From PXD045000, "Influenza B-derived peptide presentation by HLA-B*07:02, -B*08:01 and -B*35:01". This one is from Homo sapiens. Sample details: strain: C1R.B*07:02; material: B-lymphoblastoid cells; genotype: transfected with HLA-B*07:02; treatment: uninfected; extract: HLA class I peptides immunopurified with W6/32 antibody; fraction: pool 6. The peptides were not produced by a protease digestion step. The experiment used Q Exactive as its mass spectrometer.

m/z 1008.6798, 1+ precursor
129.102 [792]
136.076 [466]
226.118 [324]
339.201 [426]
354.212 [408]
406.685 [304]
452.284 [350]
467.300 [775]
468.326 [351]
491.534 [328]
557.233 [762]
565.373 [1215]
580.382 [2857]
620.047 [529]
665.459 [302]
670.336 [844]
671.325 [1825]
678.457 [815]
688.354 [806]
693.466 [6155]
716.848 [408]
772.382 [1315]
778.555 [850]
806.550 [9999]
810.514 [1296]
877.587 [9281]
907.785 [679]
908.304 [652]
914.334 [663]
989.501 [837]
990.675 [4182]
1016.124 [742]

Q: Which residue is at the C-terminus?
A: Residue: leucine or isoleucine (L/I).

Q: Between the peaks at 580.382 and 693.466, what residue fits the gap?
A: Gap 113.084: leucine or isoleucine (L/I), residue mass 113.084.

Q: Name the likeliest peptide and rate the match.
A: KPQLLLLAL 99%

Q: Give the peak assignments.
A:
  226.118 int. PQ
  339.201 int. PQL
  354.212 b3+
  452.284 int. PQLL
  467.300 b4+
  565.373 int. PQLLL
  580.382 b5+
  678.457 int. PQLLLL
  693.466 b6+
  778.555 a7+
  806.550 b7+
  877.587 b8+
  990.675 p-H2O+

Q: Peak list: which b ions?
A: b3, b4, b5, b6, b7 and b8.